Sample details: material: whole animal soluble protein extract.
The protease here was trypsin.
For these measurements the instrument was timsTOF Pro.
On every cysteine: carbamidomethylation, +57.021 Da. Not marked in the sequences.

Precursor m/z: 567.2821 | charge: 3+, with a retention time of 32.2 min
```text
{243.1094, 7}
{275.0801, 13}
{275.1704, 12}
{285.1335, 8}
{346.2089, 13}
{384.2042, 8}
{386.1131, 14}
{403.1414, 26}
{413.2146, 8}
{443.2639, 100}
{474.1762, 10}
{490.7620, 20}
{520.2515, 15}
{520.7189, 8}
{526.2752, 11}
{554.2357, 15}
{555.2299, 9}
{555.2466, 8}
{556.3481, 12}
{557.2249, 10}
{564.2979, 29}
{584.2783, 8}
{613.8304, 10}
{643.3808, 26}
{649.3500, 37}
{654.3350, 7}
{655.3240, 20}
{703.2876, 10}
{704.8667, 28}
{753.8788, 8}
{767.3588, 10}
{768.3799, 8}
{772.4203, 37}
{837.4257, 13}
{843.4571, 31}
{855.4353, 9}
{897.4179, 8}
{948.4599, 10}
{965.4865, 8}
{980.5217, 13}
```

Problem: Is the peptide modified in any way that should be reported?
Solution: Nope.

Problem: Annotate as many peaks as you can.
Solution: 275.1704 (y3), 346.2089 (y4), 443.2639 (y5), 556.3481 (y6), 643.3808 (y7), 772.4203 (y8), 843.4571 (y9), 980.5217 (y10), 490.7620 (y10(2+)), 564.2979 (y11(2+)), 613.8304 (y12(2+)), 649.3500 (y13(2+)), 275.0801 (b2), 403.1414 (b3), 474.1762 (b4), 704.8667 (y14-NH3(2+)), 386.1131 (b3-NH3), 555.2299 (b5-H2O), 703.2876 (b6-NH3), 520.7189 (b9-NH3(2+)), 243.1094 (int(NQ)), 285.1335 (int(FH)), 384.2042 (int(VFH)), 413.2146 (int(NQAV))

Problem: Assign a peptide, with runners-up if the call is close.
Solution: CNQAVFHAESIPAAGK
Estimated confidence: 0.99
Close rivals: n/a